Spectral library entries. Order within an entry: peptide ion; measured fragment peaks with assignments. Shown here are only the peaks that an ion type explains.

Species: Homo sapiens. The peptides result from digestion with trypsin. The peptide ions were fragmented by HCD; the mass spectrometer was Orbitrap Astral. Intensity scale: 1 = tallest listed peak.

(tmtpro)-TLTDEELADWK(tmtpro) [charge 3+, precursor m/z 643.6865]
157.134|0.04 int LA-CO,
159.091|0.57 immonium W,
185.128|0.07 int LA,
199.072|0.03 int TD-H2O,
215.139|0.03 int LT,
217.081|0.08 int TD,
241.081|0.06 int EE-H2O,
245.076|0.16 int DE,
259.092|0.09 int EE,
300.155|0.07 int LAD,
305.214|0.09 cleaved tag,
310.689|0.20 y2-NH3(2+),
319.206|0.03 y2(2+),
346.123|0.05 int TDE,
356.108|0.05 int DEE-H2O,
374.119|0.05 int DEE,
406.261|0.22 b1,
451.320|0.94 y1,
491.351|0.03 a2,
501.335|0.04 b2-H2O,
519.346|0.26 b2,
602.383|0.09 b3-H2O,
619.392|0.03 y2-H2O,
620.394|0.30 b3,
637.399|0.56 y2,
717.406|0.03 b4-H2O,
734.417|0.07 y3-H2O,
735.420|0.67 b4,
752.425|0.39 y3,
805.453|0.04 y4-H2O,
823.463|0.25 y4,
836.467|0.07 a5,
846.455|0.02 b5-H2O,
864.463|0.61 b5,
936.544|0.03 y5,
965.511|0.16 a6,
975.504|0.04 b6-H2O,
993.505|1.00 b6,
1106.588|0.08 b7,
1292.654|0.14 b9
Posterior probability: 99%